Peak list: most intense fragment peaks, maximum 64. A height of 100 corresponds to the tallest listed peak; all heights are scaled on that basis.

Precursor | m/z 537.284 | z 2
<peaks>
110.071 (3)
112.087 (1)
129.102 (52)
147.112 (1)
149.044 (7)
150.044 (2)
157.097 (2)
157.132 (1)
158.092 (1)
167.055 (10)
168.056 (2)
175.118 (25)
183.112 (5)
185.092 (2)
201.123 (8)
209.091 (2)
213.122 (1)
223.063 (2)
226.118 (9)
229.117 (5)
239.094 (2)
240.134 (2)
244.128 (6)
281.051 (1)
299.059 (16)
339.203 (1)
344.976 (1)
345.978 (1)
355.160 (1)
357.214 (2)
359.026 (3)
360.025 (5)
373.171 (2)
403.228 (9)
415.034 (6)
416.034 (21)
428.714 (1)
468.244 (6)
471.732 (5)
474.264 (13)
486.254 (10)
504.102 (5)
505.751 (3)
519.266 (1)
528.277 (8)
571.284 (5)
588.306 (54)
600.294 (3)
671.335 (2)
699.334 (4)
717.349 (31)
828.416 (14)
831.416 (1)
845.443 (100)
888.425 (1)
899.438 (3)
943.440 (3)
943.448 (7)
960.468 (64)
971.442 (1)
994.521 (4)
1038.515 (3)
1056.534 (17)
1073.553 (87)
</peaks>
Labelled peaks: 175.118 is y1 +R; 403.228 is y3 +LD; 474.264 is y4 +A; 588.306 is y5 +N; 717.349 is y6 +E; 845.443 is y7 +K; 960.468 is y8 +D; 229.117 is b2 +LD; 357.214 is b3 +K; 486.254 is b4 +E; 600.294 is b5 +N; 671.335 is b6 +A; 899.438 is b8 +LD; 158.092 is y1-NH3; 571.284 is y5-NH3; 699.334 is y6-H2O; 828.416 is y7-NH3; 943.448 is y8-NH3; 471.732 is y8-H2O 2+; 339.203 is b3-H2O; 468.244 is b4-H2O; 201.123 is a2; 528.277 is prec-H2O 2+; 1073.553 is prec; 244.128 is internal DK; 355.160 is internal DKE-H2O; 373.171 is internal DKE; 112.087 is Imm-R-NH3
Proposed sequence: LDKENALDR
ID confidence: 0.65
Next best: LDKENAIDR 0.35
Neutral mass: 1072.553 Da

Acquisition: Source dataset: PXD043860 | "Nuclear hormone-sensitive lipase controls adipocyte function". Source organism: Homo sapiens. Cleavage enzyme: trypsin. Measured on Q Exactive. Peaks come from MaxQuant's processed lists, in which most multiply charged fragments are given as 1+.